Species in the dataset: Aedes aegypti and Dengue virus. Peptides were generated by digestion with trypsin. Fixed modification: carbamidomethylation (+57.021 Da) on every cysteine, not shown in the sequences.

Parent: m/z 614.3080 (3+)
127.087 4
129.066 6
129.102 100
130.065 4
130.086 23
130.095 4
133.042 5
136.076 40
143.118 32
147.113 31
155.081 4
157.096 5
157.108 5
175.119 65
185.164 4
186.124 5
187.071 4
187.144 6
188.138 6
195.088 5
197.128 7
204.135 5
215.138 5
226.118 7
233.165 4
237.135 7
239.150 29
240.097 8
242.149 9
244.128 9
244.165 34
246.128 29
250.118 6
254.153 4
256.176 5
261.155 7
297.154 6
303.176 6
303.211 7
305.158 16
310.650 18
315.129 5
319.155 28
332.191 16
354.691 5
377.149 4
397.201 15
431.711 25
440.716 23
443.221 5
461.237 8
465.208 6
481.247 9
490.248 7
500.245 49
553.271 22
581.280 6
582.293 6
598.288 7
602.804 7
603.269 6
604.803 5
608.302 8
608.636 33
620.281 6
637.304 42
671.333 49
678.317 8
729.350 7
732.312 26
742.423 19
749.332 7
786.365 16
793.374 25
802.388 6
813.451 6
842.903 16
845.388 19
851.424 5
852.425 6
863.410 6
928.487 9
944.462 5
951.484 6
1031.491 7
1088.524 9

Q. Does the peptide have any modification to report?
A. Negative.

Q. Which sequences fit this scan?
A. VREDHVGSVLEECRR - high, 99%

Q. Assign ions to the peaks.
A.
175.119 y1
246.128 y3++
310.650 y4++
749.332 y5
431.711 y6++
481.247 y7++
553.271 y9++
602.804 y10++
671.333 y11++
793.374 y13++
581.280 y14+++
256.176 b2
500.245 b4
637.304 b5
319.155 b5++
397.201 b7++
440.716 b8++
490.248 b9++
157.108 y1-H2O
603.269 y4-NH3
732.312 y5-NH3
845.388 y6-NH3
944.462 y7-NH3
1031.491 y8-NH3
1088.524 y9-NH3
239.150 b2-NH3
863.410 b8-NH3
608.302 p-H2O+++
608.636 p-NH3+++
129.102 internal VG-CO
157.096 internal VG
226.118 internal VGS-H2O
237.135 internal HV
244.128 internal VGS
133.042 imm(C(cam))